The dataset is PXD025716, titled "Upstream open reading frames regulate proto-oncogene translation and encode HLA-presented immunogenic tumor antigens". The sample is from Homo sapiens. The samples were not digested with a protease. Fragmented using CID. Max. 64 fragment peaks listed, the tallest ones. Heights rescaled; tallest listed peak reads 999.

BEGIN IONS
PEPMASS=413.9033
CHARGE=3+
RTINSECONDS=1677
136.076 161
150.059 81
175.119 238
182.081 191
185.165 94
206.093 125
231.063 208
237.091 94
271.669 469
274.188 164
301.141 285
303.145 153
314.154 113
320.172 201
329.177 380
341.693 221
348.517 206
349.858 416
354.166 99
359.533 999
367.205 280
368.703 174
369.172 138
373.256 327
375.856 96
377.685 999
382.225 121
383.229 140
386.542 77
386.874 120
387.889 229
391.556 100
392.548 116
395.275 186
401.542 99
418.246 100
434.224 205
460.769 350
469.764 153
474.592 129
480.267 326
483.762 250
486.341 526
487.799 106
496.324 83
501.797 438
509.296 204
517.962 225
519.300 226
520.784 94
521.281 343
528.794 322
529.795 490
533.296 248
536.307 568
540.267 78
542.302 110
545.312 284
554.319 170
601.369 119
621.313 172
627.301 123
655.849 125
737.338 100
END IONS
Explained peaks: y1+ (175.119) | y2+ (274.188) | y3+ (373.256) | y4+ (486.341) | y5+ (601.369) | y7++ (460.769) | b2+ (320.172) | b5++ (377.685) | b6++ (434.224) | b7++ (483.762) | b8++ (533.296) | b2-NH3+ (303.145) | b5-NH3+ (737.338) | b5-NH3++ (369.172) | imm. Y (136.076)
ID: YRYRDIVVR (firm, 99%)
Calculated monoisotopic mass: 1238.6884 Da
Mass error: -0.3 ppm
Backbone bonds with an ion: 6 of 8
Taxon: Homo sapiens
Order taken from the database: Y1-R2, Y3-R4